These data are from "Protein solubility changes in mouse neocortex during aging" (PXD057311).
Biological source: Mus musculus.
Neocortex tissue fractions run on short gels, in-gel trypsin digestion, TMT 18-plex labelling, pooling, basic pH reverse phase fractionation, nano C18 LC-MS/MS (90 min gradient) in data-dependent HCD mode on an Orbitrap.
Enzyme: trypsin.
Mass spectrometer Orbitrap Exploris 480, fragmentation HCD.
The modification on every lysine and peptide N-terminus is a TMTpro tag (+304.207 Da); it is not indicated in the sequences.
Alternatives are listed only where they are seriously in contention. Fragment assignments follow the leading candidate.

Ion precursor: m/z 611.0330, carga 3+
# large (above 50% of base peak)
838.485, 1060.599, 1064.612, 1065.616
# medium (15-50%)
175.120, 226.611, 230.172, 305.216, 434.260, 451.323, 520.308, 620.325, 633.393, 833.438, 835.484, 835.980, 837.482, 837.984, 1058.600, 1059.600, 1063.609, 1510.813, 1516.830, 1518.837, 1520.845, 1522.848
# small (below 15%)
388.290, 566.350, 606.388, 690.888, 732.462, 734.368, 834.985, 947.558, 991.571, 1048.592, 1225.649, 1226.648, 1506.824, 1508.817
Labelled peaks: intact tag at 305.216; b1 at 434.260; y1 at 451.323; y2 at 566.350; y5²⁺ at 606.388; b3 at 620.325; b7²⁺ at 690.888; b4 at 734.368; b5 at 833.438
Top hit: EADNVKDK
Confidence: 90%
Modifications: only the fixed ones; Molecular formula: C61[13C]21H138N14[15N]6O25; Intensity explained: 16%; Bond coverage: 6 of 7; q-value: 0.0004; From protein: Protein canopy homolog 2 (Cnpy2, Q9QXT0); Organism: Mus musculus; Order not shown by the fragments: A2-D3